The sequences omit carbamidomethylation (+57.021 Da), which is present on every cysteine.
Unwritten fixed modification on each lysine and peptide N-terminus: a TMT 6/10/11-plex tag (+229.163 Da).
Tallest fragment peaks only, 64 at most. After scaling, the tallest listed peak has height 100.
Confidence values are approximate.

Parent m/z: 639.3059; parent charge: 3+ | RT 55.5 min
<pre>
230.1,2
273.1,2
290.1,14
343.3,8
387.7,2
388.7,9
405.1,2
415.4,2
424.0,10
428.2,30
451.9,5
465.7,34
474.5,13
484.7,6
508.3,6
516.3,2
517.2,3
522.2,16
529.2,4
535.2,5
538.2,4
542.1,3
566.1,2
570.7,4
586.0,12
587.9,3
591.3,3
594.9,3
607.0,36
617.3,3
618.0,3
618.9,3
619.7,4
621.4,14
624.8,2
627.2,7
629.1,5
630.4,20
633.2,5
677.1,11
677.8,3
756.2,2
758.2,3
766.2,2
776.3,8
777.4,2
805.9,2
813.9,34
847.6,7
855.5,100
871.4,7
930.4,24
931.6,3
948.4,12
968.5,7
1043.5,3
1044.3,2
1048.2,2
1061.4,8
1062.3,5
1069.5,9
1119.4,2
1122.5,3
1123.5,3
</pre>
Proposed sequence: TGECVATLPESHDDR
How sure: 0.99
Formula: C75[13C]4H127N22[15N]O30S; Monoisotopic mass: 1914.8944 Da; Mass error: +0.7 ppm; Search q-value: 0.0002; Measured neutral mass: 1914.896 Da
What each peak is:
<pre>
230.1,2 ?
273.1,2 ?
290.1,14 y2
343.3,8 ?
387.7,2 ?
388.7,9 b5(2+)
405.1,2 y3
415.4,2 ?
424.0,10 ?
428.2,30 y7(2+)
451.9,5 ?
465.7,34 b7-H2O(2+)
474.5,13 b7(2+)
484.7,6 ?
508.3,6 ?
516.3,2 ?
517.2,3 b3
522.2,16 b8-H2O(2+)
529.2,4 ?
535.2,5 ?
538.2,4 ?
542.1,3 y4
566.1,2 ?
570.7,4 ?
586.0,12 ?
587.9,3 ?
591.3,3 ?
594.9,3 ?
607.0,36 ?
617.3,3 ?
618.0,3 ?
618.9,3 ?
619.7,4 ?
621.4,14 ?
624.8,2 ?
627.2,7 ?
629.1,5 ?
630.4,20 ?
633.2,5 ?
677.1,11 b4
677.8,3 ?
756.2,2 ?
758.2,3 ?
766.2,2 ?
776.3,8 b5
777.4,2 b5 M+1
805.9,2 ?
813.9,34 b13(2+)
847.6,7 b6
855.5,100 y7
871.4,7 b14(2+)
930.4,24 b7-H2O
931.6,3 b7-H2O M+1
948.4,12 b7
968.5,7 y8
1043.5,3 ?
1044.3,2 ?
1048.2,2 ?
1061.4,8 ?
1062.3,5 ?
1069.5,9 y9
1119.4,2 ?
1122.5,3 ?
1123.5,3 ?
</pre>

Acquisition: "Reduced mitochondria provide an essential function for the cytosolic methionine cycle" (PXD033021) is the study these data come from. Organism of origin: Paratrimastix pyriformis. Experimental condition: material: cells; tmt channels: differential centrifugation subcellular fractions (LOPIT). The proteins had been digested by trypsin. These are CID spectra acquired on Orbitrap Fusion. MS2 resolution: low (0.5 m/z tolerance).